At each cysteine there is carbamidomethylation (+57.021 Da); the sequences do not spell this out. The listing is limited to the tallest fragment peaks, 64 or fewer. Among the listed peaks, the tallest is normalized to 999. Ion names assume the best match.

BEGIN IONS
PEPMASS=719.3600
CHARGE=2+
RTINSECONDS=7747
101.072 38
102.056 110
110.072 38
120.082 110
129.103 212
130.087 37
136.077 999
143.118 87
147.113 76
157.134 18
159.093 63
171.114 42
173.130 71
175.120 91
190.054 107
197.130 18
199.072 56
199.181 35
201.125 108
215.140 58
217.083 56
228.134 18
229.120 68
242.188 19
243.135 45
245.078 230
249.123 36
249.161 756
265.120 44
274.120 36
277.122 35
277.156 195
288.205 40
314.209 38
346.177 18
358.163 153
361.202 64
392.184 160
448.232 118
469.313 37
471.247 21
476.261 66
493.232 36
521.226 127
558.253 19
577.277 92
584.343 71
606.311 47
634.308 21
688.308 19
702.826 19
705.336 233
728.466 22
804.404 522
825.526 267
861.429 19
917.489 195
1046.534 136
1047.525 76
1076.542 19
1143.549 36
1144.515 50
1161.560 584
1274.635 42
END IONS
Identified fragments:
175.120 → y1+
361.202 → y2+
448.232 → y3+
577.277 → y4+
705.336 → y5+
804.404 → y6+
917.489 → y7+
1046.534 → y8+
1161.560 → y9+
1274.635 → y10+
277.156 → b2+
392.184 → b3+
521.226 → b4+
634.308 → b5+
688.308 → y5-NH3+
1143.549 → y9-H2O+
249.161 → a2+
493.232 → a4+
199.072 → internal ES-H2O
201.125 → internal LD-CO
215.140 → internal EI-CO
217.083 → internal ES
228.134 → internal VQ
229.120 → internal LD
243.135 → internal EI
245.078 → internal DE
274.120 → internal SW
358.163 → internal LDE
471.247 → internal LDEI
101.072 → immonium Q
102.056 → immonium E
136.077 → immonium Y
159.093 → immonium W
Likeliest peptide: YLDEIVQESWR
Est. probability: 99%
Could also be: none
Modified residues: none
Precursor error: +8.2 ppm
Intensity explained: 75%
Bond coverage: 10 of 10
Protein's organism: Homo sapiens

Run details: The sample under study is from Homo sapiens. The proteins had been digested by trypsin. Fragmentation was done with HCD.